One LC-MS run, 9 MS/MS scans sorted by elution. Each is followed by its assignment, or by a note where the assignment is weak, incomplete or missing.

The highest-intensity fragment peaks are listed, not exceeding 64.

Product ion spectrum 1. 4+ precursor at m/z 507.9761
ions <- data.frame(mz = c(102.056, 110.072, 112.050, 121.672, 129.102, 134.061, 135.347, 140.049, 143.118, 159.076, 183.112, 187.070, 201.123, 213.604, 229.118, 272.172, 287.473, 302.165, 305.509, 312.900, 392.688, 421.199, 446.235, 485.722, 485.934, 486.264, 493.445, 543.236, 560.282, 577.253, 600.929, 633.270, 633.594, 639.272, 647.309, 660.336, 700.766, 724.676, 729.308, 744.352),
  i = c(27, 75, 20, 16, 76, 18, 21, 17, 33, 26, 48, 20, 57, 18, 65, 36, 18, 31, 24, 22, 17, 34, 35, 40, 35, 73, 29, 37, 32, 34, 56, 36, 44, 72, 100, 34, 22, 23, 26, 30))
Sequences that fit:
#1 IDASKNE(cam)EDEGHSNSSPR 0.25
#2 IDASKNEE(cam)DEGHSNSSPR 0.25
#3 (cam)-IDASKNEEDEGHSNSSPR 0.15
#4 IDASK(cam)NEEDEGHSNSSPR 0.10
Too few site-determining ions to place the modification firmly.
Peak assignments under the best match: immonium E at 102.06, immonium H at 110.07, internal AS at 159.08, internal DA at 187.07, a2 at 201.12, b2 at 229.12, y2 at 272.17, y7++ at 392.69, y8++ at 421.20, y4 at 446.24, y9++ at 485.72, y10++ at 543.24, y5 at 560.28, y15+++ at 577.25, y16+++ at 600.93, y17+++ at 639.27, y6 at 647.31

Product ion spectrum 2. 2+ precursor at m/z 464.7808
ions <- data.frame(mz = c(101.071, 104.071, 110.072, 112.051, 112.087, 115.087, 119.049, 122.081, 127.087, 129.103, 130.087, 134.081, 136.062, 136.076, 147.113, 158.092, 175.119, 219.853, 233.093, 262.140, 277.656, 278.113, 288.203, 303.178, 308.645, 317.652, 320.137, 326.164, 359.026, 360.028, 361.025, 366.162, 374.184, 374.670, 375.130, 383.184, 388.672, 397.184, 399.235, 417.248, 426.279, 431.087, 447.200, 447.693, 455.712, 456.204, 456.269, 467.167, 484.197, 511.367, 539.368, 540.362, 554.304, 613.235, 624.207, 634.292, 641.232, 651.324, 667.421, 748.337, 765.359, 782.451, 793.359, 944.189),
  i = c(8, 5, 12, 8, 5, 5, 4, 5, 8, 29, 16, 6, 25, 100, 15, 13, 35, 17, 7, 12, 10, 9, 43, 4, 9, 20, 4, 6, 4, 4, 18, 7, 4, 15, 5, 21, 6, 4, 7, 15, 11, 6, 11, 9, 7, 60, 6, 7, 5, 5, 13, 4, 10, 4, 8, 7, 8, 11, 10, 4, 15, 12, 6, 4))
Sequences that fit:
#1 (cam)-RLVIQDK 0.30
Peak assignments: immonium Q at 101.07, immonium R-NH3 at 112.09, y1-H2O at 129.10, y1-NH3 at 130.09, y1 at 147.11, y2 at 262.14, b3 at 426.28, parent-NH3++ at 456.27, a4 at 511.37, b4 at 539.37, b5 at 667.42, b6 at 782.45

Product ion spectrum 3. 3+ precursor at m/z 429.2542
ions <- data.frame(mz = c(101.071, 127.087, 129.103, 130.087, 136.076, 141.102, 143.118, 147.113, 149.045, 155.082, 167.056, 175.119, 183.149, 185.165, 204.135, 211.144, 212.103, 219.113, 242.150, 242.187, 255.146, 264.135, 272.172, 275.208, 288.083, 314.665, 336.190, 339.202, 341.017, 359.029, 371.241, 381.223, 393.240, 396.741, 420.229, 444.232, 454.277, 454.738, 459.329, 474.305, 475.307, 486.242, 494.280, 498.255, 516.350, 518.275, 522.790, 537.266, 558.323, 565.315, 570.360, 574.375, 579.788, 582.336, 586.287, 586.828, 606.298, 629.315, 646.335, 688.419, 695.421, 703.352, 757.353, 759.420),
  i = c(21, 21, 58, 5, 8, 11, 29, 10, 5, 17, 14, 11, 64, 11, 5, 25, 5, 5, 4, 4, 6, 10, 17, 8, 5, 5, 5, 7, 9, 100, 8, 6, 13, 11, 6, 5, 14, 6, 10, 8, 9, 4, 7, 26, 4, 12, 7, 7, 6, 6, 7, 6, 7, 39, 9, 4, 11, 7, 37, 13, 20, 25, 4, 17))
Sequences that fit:
#1 LKGD(cam)DLQAIKK 0.15
#2 LKGDD(cam)LQAIKK 0.15
#3 (cam)-LKGDDLQAIKK 0.05
Too few site-determining ions to place the modification firmly.
Peak assignments under the best match: immonium Q at 101.07, y1-H2O at 129.10, y1-NH3 at 130.09, b3-H2O++ at 141.10, y1 at 147.11, b2 at 242.19, y2 at 275.21, y4 at 459.33, y8++ at 494.28, y9++ at 522.79, y5-NH3 at 570.36, b5 at 586.29, y10++ at 586.83

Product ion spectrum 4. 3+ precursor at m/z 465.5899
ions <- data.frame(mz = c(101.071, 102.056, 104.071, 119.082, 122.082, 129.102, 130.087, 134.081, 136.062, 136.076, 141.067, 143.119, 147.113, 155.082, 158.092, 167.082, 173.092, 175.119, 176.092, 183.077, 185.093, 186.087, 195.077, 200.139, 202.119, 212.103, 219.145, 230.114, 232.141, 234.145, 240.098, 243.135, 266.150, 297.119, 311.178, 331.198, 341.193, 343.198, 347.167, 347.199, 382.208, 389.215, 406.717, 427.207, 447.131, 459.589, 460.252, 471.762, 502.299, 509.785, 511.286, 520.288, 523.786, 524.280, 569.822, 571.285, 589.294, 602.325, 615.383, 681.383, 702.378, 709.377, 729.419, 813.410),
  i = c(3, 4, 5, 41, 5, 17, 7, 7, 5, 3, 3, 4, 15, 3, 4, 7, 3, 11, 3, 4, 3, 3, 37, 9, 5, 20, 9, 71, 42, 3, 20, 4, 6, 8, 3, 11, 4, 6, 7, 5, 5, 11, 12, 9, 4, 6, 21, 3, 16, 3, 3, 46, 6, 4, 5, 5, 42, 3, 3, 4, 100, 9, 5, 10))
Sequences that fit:
#1 (cam)-QAVPGRPGPFPSK 0.85
Backbone bonds with an ion: 7 of 12 | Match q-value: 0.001 | Source protein: Protein PRRC2C (PRRC2C, Q9Y520) | Residues: 423-435
Peak assignments: immonium Q at 101.07, y1-H2O at 129.10, y1-NH3 at 130.09, y1 at 147.11, a1 at 158.09, b1 at 186.09, y2 at 234.15, b2-NH3 at 240.10, y3 at 331.20, parent-H2O+++ at 459.59, y4-H2O at 460.25, y9++ at 471.76, y10-H2O++ at 511.29, y10++ at 520.29, y11++ at 569.82

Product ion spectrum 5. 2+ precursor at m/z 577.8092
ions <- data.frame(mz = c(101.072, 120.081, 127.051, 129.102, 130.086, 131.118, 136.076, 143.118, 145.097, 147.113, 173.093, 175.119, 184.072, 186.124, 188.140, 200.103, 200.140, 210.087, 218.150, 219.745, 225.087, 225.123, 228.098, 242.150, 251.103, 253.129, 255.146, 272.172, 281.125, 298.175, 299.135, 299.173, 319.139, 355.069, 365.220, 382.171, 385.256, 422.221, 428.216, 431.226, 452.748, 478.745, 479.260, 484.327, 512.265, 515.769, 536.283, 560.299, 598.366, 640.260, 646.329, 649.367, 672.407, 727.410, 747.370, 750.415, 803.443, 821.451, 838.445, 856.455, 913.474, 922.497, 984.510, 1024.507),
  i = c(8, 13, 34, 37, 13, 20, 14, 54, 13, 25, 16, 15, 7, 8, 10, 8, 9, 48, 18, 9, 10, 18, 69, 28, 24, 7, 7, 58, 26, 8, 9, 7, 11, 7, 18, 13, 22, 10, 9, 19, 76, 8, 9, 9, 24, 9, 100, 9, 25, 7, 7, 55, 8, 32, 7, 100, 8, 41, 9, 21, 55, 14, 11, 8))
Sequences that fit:
#1 IQE(cam)ENVIPR 0.55
#2 (cam)-IQEENVIPR 0.15
Too few site-determining ions to place the modification firmly.
Peak assignments under the best match: immonium Q at 101.07, y1 at 175.12, b2-NH3 at 225.12, b2 at 242.15, y2-NH3 at 255.15, y2 at 272.17, y3 at 385.26, b3 at 428.22, y4 at 484.33, y8-H2O++ at 512.27, y5 at 598.37, y6 at 727.41, y7 at 913.47, y8-NH3 at 1024.51

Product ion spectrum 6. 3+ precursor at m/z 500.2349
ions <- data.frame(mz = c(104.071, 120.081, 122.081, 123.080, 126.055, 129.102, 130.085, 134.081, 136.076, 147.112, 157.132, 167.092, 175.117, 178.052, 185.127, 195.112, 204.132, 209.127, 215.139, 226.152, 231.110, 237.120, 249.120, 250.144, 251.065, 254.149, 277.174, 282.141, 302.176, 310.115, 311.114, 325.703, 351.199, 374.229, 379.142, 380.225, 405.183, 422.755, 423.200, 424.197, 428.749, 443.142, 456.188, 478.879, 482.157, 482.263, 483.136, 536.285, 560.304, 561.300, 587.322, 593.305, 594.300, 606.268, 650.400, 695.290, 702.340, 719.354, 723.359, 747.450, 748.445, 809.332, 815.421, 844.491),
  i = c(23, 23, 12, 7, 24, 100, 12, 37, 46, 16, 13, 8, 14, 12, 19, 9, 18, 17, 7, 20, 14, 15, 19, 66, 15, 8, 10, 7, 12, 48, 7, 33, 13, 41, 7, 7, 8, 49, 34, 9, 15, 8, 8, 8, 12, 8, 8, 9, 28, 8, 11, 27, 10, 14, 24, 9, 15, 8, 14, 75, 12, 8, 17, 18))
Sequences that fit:
#1 DH(cam)LIGPNDNDFGK 0.50
#2 (cam)-DHLIGPNDNDFGK 0.20
#3 D(cam)HLIGPNDNDFGK 0.05
Too few site-determining ions to place the modification firmly.
Peak assignments under the best match: immonium F at 120.08, y1-H2O at 129.10, y1-NH3 at 130.09, y1 at 147.11, y2 at 204.13, b2 at 310.12, y3 at 351.20, y7++ at 405.18, b3 at 423.20, b4 at 536.29, b5 at 593.31, y6 at 695.29, y7 at 809.33

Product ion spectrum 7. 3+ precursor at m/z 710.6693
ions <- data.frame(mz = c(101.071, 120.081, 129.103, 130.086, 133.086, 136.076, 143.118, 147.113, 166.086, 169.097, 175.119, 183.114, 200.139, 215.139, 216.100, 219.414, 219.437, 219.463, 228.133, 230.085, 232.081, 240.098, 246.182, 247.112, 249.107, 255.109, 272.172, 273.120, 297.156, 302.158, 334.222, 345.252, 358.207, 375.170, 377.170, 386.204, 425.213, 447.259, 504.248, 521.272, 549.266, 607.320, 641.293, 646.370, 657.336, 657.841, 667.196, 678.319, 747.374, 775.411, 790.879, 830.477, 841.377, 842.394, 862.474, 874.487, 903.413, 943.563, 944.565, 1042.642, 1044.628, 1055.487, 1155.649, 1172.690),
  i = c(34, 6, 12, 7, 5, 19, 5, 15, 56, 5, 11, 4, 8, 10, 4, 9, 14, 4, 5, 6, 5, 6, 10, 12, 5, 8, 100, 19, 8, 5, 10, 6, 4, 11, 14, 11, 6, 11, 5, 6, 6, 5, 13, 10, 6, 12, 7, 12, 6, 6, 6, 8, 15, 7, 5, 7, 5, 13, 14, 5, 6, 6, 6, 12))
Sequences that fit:
#1 GSQLYPAQQTDVYYQDPR as its M+1 isotope 0.90
Backbone bonds with an ion: 8 of 17 | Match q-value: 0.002 | Source protein: Roquin-1 (RC3H1, Q5TC82) | Residues: 580-597
Peak assignments: immonium Q at 101.07, immonium Y at 136.08, y1 at 175.12, b3-H2O at 255.11, y2 at 272.17, b3 at 273.12, internal PAQ at 297.16, a4 at 358.21, b4 at 386.20, internal PAQQ at 425.21, a5 at 521.27, b5 at 549.27, internal PAQQTD at 641.29, y5 at 678.32, y13++ at 790.88, y6 at 841.38, y8 at 1055.49

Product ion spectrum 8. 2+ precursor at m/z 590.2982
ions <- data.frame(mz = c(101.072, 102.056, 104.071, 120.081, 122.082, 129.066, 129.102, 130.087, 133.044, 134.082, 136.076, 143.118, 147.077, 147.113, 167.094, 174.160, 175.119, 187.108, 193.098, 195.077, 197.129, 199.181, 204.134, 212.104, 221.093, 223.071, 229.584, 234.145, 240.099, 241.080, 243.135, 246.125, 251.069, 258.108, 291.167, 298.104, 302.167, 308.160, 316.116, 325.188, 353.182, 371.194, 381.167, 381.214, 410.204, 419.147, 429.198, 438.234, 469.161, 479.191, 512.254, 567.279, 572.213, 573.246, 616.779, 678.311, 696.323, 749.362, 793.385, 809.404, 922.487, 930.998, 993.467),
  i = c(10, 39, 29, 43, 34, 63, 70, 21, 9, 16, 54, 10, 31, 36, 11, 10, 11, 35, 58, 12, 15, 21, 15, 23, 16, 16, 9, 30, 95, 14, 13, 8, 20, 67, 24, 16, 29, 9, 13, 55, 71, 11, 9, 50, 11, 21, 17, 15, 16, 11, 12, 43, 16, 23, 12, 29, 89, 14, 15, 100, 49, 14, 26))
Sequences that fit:
#1 EQILEE(cam)FSK 0.70
Peak assignments: immonium Q at 101.07, a1 at 102.06, immonium F at 120.08, y1-H2O at 129.10, y1-NH3 at 130.09, y1 at 147.11, y2 at 234.15, b2-H2O at 240.10, b2-NH3 at 241.08, internal LE at 243.14, b2 at 258.11, internal EE(cam)-H2O at 298.10, internal EE(cam) at 316.12, b3-H2O at 353.18, b3 at 371.19, y3 at 381.21, internal LEE(cam) at 429.20, y4 at 567.28, y5-H2O at 678.31, y5 at 696.32, y6 at 809.40, y7 at 922.49

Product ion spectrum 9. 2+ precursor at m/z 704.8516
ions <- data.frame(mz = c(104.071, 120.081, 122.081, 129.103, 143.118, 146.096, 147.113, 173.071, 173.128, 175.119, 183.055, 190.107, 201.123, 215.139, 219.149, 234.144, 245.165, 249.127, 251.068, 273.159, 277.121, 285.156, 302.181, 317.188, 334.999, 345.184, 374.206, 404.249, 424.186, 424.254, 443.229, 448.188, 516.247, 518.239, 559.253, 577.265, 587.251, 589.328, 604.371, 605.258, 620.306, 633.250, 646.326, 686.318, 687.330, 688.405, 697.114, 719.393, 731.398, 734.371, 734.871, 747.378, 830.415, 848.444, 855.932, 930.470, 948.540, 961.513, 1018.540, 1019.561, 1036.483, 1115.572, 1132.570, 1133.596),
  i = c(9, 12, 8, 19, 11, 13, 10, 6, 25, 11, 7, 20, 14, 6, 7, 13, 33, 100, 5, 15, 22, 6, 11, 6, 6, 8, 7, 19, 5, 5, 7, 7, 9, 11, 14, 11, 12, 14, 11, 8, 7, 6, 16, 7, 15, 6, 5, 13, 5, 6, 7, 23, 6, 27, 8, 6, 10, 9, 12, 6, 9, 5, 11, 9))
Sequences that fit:
#1 M(diox)LNGLEDSIGLSK 0.85
Backbone bonds with an ion: 9 of 12 | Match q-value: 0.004 | Source protein: Leucine-rich PPR motif-containing protein, mitochondrial (LRPPRC, P42704) | Residues: 1164-1176
Peak assignments: y1-H2O at 129.10, y1 at 147.11, y2 at 234.14, a2 at 249.13, b2 at 277.12, internal LNG at 285.16, y4 at 404.25, b4 at 448.19, y6 at 604.37, y7 at 719.39, y8-H2O at 830.42, y8 at 848.44, y9 at 961.51, y10 at 1018.54, y11-NH3 at 1115.57, y11 at 1132.57

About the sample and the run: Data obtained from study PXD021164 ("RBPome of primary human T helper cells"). Biological source: Homo sapiens. UV crosslinking, oligo-dT capture, RNase A elution, acetone precipitation, urea denaturation, reduction/alkylation, Lys-C/trypsin digestion, C18 StageTip; EASY-nLC 1000, 50 cm C18 column, 100-min gradient, Q Exactive HF-X, DDA top 12 HCD, positive mode. Recorded for this sample: material: induced regulatory CD4+ T cells; treatment: UV crosslinking; extract: oligo-dT RNA interactome capture eluate, RNase treated. The protease here was trypsin. The fragments were produced by HCD.